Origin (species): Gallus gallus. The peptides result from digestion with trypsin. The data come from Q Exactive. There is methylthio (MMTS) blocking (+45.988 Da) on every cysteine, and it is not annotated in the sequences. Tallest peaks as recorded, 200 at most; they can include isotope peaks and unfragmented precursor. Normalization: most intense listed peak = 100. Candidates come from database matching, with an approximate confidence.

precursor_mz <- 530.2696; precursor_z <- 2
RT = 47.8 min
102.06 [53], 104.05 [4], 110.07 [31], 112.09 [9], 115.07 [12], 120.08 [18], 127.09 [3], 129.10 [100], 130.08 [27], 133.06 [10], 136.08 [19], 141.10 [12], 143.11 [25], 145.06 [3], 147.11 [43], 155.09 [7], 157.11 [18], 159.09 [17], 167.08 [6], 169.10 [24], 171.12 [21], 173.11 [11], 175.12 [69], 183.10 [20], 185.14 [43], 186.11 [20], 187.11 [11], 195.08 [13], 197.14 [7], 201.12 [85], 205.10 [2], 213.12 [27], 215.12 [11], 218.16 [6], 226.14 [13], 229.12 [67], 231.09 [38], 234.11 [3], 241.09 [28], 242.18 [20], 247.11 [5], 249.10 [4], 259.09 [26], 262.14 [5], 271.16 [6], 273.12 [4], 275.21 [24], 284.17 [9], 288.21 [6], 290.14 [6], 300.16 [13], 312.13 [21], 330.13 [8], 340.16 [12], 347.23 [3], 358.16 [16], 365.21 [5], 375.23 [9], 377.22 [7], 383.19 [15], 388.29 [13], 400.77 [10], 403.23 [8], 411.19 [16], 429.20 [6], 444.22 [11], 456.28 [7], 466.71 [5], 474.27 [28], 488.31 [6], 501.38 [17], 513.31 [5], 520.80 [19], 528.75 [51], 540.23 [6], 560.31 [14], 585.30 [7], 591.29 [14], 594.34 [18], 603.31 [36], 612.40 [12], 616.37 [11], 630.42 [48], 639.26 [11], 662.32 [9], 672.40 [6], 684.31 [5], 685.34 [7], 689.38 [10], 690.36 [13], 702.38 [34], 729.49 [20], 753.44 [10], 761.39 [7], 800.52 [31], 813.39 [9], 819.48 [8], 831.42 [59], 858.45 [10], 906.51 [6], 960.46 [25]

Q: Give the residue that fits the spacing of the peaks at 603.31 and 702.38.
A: They sit 99.07 apart, and that matches valine (V) (residue mass 99.07).

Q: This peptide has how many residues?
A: A total of 9 residues.

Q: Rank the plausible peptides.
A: VEEVEALDR
Confidence in the match: very strong
Other possibilities: nothing close

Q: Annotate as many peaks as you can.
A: 175.12 -> y1, 290.14 -> y2, 403.23 -> y3, 474.27 -> y4, 603.31 -> y5, 702.38 -> y6, 831.42 -> y7, 960.46 -> y8, 229.12 -> b2, 358.16 -> b3, 157.11 -> y1-H2O, 273.12 -> y2-NH3, 585.30 -> y5-H2O, 201.12 -> a2, 300.16 -> internal-VEA, 102.06 -> immonium E, 112.09 -> immonium R-NH3

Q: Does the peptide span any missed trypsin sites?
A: None were missed.

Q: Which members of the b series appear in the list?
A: b2 and b3.